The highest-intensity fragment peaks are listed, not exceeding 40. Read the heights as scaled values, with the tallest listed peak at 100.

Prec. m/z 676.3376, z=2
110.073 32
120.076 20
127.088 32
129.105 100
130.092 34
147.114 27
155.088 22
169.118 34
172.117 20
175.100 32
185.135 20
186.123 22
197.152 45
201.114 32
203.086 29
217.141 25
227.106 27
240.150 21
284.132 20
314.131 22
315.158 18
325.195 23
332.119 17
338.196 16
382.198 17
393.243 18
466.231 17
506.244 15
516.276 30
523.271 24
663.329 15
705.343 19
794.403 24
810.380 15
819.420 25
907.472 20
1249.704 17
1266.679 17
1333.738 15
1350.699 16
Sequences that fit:
1. AMEILAEAGYAGR [strong]
Calculated monoisotopic mass: 1350.6602 Da | Share of listed intensity explained: 11% | Bond coverage: 3 of 12 | Protein match: ATP phosphoribosyltransferase (hisG, Q9Z472) | Position in protein: 16-28 | Residues whose order the peaks leave open: A1-M2, E3-I4, L5-A8, G9-R13
Peak labels:
* 523.271 = y5+
* 907.472 = y9+
* 203.086 = b2+
* 506.244 = y5-NH3+
* 705.343 = y7-H2O+

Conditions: Material from Corynebacterium glutamicum ATCC 13032 was analysed. Sample details: strain: ATCC 13032; genotype: wild type; material: cells; medium: glucose minimal medium; time: late exponential phase; treatment: regular iron; dose: 36 µM iron. Digestion was done with trypsin. Data acquired on TripleTOF 6600.